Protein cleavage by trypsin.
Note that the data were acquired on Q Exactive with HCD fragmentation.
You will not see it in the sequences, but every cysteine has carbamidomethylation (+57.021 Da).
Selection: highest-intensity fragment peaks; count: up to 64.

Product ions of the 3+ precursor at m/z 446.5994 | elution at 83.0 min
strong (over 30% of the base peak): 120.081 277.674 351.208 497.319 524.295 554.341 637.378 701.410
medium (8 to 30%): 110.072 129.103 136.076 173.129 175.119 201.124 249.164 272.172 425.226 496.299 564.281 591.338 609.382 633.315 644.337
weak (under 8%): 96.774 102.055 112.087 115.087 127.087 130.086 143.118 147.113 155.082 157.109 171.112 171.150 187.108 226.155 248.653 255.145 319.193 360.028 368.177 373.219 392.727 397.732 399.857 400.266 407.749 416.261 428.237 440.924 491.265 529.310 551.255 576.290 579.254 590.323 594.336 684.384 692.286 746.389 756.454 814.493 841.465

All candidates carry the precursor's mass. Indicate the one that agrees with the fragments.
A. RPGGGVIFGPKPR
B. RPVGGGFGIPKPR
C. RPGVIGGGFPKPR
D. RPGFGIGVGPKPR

Which one? A, RPGGGVIFGPKPR.

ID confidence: 99%
Fragment annotation: y1 at 175.12, y2 at 272.17, y3 at 400.27, y4 at 497.32, y4²⁺ at 249.16, y5 at 554.34, y5²⁺ at 277.67, y6 at 701.41, y6²⁺ at 351.21, y7 at 814.49, y7²⁺ at 407.75, y12²⁺ at 591.34, b5 at 425.23, b6 at 524.30, b7 at 637.38, b7²⁺ at 319.19, b8²⁺ at 392.73, b9 at 841.47, y1-H2O at 157.11, y2-NH3 at 255.15, y6-NH3 at 684.38, a6 at 496.30, a7 at 609.38, p-NH3³⁺ at 440.92, int PG-CO at 127.09, int PG at 155.08, int PK at 226.16, immonium R-NH3 at 112.09, immonium F at 120.08